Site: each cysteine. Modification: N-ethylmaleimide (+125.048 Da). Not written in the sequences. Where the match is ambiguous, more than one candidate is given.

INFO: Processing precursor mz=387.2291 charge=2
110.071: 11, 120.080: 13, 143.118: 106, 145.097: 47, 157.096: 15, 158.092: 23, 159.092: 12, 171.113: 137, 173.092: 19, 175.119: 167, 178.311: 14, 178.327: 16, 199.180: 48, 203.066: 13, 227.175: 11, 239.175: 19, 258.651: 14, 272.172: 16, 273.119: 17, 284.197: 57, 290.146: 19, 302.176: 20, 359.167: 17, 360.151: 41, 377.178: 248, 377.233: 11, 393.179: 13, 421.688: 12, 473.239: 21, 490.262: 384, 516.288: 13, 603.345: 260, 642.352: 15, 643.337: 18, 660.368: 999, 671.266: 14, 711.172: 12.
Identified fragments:
* 143.118 = a2
* 158.092 = y1-NH3
* 171.113 = b2
* 175.119 = y1
* 199.180 = internal IL-CO
* 203.066 = internal DS
* 227.175 = internal IL
* 284.197 = b3
* 302.176 = y5^2+
* 359.167 = y3-H2O
* 360.151 = y3-NH3
* 377.178 = y3
* 473.239 = y4-NH3
* 490.262 = y4
* 603.345 = y5
* 642.352 = y6-H2O
* 643.337 = y6-NH3
* 660.368 = y6
Peptide call: LGILDSR
Probability: 0.35
Alternatives: LGLLDSR (0.35); LGILSDR (0.30)

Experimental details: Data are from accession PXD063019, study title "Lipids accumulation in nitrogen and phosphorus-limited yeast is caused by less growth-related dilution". Organisms in this study: Yarrowia lipolytica and Rhodotorula toruloides. Sample conditions: strain: IFO0880; material: cells; method: label-free data-dependent acquisition, Orbitrap Fusion Lumos. The proteins were cleaved with trypsin. The experiment used HCD for fragmentation.